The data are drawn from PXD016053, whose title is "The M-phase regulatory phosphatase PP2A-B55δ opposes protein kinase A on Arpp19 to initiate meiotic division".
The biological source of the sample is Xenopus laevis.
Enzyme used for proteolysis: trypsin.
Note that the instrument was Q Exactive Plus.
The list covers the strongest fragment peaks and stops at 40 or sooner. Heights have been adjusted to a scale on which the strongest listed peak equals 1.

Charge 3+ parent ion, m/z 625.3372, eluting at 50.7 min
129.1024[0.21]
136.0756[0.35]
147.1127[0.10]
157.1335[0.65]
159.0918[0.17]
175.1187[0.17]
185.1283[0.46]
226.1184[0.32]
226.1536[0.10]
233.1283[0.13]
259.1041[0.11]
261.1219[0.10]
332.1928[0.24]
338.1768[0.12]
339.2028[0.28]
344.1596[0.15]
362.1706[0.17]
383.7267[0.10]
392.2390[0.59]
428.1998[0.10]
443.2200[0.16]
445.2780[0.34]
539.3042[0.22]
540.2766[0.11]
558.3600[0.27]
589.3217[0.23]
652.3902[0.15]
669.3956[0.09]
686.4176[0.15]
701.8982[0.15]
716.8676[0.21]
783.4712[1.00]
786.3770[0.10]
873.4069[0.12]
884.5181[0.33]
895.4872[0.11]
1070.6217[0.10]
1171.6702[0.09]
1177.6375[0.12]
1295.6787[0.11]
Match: LASGNPYTSVTPQIINAK
Est. probability: 99%
PTMs: none; Formula: C83H136N22O27; Matched intensity: 78%; Bonds covered: 12 of 17; Order not shown by the fragments: L1-A2, S3-N5, S9-V10, N16-A17
Explained peaks:
ion	m/z
y1	147.11
y3	332.19
y4	445.28
y5	558.36
y6	686.42
y7	783.47
y7(2+)	392.24
y8	884.52
y10	1070.62
y11	1171.67
b2	185.13
b5	443.22
b6	540.28
y1-18	129.10
y6-17	669.40
y7-17(2+)	383.73
b8-18	786.38
b9-18	873.41
a2	157.13
int. PQ	226.12
int. PY-28	233.13
int. SGN	259.10
int. PY	261.12
int. PQI	339.20
int. PYT-18	344.16
int. PYT	362.17
imm Y	136.08